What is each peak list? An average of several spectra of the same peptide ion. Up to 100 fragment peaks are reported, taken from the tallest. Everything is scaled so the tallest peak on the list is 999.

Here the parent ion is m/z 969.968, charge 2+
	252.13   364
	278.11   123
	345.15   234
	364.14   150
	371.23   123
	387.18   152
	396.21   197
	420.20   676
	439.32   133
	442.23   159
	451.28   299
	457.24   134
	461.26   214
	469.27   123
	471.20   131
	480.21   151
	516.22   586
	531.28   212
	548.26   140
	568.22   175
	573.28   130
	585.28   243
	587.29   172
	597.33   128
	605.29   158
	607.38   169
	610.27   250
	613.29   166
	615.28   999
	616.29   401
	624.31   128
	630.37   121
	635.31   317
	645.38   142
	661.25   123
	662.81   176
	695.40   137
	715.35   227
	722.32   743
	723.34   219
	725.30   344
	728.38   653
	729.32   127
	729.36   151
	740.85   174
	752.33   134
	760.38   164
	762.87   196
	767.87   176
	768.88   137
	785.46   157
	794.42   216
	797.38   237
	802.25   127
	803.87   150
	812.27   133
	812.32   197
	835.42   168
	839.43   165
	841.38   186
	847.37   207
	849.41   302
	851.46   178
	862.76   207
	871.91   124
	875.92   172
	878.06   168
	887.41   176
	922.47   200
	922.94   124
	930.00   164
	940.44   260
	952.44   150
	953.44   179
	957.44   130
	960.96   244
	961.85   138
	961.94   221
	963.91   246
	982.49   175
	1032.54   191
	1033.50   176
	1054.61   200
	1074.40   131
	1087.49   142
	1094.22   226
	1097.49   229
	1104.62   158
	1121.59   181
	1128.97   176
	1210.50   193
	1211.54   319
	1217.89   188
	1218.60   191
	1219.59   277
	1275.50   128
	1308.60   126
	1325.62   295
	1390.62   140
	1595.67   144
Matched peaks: b4 at 387.18, y4 at 420.20, b5 at 516.22, y5 at 548.26, a6 at 587.29, b6 at 615.28, b6 iso1 at 616.29, y6 at 635.31, y12++ at 662.81, y7 at 722.32, b7 at 728.38, y14-H2O++ at 767.87, y8 at 835.42, y15++ at 841.38, b9-NH3 at 940.44, b9 at 957.44, parent-H2O++ at 960.96, y9 at 982.49, b10-NH3 at 1087.49, y10 at 1097.49, y11 at 1211.54
Call: TGVEEVINDFISSQN[+0.9840]GTK
ID confidence: 0.98
Modified residues: deamidation on N15 | Chemical formula: C82H131N21O33 | Backbone bonds with an ion: 12 of 17 | Residues the ladder does not order: T1-V3, N15-K18

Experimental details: Sample source (organism): Zea mays. Spectra were acquired by CID fragmentation.